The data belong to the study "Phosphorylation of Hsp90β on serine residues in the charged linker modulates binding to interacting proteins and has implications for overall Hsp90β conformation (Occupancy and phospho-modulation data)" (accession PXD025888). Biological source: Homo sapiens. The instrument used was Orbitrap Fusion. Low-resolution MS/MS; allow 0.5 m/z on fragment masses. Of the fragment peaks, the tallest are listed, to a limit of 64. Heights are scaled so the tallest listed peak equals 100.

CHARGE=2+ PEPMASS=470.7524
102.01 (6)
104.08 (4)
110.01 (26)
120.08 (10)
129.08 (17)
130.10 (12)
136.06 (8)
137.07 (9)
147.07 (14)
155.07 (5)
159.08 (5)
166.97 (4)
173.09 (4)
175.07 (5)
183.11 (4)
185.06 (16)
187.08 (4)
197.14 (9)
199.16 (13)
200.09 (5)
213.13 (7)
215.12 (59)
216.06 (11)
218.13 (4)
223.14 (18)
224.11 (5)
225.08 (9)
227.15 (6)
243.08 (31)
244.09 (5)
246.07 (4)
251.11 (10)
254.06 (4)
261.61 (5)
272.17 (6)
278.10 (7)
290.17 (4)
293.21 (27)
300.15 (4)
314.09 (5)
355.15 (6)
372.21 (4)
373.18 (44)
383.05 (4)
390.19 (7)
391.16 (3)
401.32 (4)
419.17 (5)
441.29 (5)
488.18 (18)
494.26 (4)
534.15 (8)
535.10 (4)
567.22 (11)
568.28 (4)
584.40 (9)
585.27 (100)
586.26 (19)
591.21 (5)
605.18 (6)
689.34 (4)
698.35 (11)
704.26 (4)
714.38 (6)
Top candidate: ELIPDTSR[Label:13C(6)15N(4)] 0.99
Calculated monoisotopic mass: 939.4901 Da
Intensity explained: 52%
Protein match: Nuclear cap-binding protein subunit 3 (NCBP3, Q53F19)
Protein positions: 58-65
Protein's organism: Homo sapiens
Order not shown by the fragments: E1-L2
Peak assignments: a1 at 102.01; y1 at 185.06; a2 at 215.12; b2-18 at 225.08; b2 at 243.08; y2 at 272.17; y5(2+) at 293.21; y3-18 at 355.15; y3 at 373.18; y4 at 488.18; y5-18 at 567.22; y5 at 585.27; y5 M+1 at 586.26; y6 at 698.35